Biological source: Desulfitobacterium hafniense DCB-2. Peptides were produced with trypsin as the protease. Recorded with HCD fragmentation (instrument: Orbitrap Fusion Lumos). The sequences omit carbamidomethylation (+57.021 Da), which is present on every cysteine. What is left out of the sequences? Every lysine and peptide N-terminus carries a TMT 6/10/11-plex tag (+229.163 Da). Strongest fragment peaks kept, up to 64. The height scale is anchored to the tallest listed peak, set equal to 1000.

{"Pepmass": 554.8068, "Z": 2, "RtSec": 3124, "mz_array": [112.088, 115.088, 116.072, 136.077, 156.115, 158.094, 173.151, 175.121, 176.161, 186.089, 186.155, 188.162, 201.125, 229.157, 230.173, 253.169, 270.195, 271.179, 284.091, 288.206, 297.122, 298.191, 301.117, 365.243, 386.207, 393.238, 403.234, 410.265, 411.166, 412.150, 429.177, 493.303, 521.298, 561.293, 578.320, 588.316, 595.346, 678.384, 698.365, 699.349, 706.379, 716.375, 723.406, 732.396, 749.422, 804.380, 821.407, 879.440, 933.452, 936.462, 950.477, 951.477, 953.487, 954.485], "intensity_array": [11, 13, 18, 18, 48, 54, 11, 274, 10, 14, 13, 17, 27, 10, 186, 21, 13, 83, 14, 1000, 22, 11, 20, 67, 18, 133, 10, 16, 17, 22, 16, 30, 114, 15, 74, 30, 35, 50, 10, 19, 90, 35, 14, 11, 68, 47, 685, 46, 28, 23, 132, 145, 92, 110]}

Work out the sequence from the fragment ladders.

The 2+ precursor ion, m/z 554.8068, has neutral mass 1107.599 Da.

y series, reading in from the C-terminus, initial value water plus a proton (19.018):
y1 175.121: +156.103 = R
y2 288.206: +113.085 = L/I
y3 403.234: +115.028 = D
y5 588.316: +185.082 = a gap that may be A + N, or G + Q (this step gives no order)
y6 716.375: +128.059 = Q
Taking the last y ion from MH+ leaves 392.23 = Y with the terminal +229.16

b series from the N-terminal end, starting value H+ (1.007):
b1 393.238: +392.231 = Y with the terminal +229.16
b2 521.298: +128.060 = Q
b3 578.320: +57.022 = G
b4 706.379: +128.059 = Q
b5 821.407: +115.028 = D
Last b ion to MH+ minus water: 269.19 = a gap that may be L/I + R (this step gives no order)

The spectrum matches YQGQDIR, whose calculated mass is 1107.588 Da. The masses do not tell L from I, so that choice is not read from the ladders.

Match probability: 0.99
Identified fragments:
112.088	immonium R-17
136.077	immonium Y
158.094	y1-17
175.121	y1
186.089	internal QG
230.173	tag ion
270.195	y2-18
271.179	y2-17
288.206	y2
301.117	internal GQD
365.243	a1
386.207	y3-17
393.238	b1
403.234	y3
429.177	internal QGQD
493.303	a2
521.298	b2
561.293	b3-17
578.320	b3
588.316	y5
678.384	a4
698.365	y6-18
699.349	y6-17
706.379	b4
716.375	y6
804.380	b5-17
821.407	b5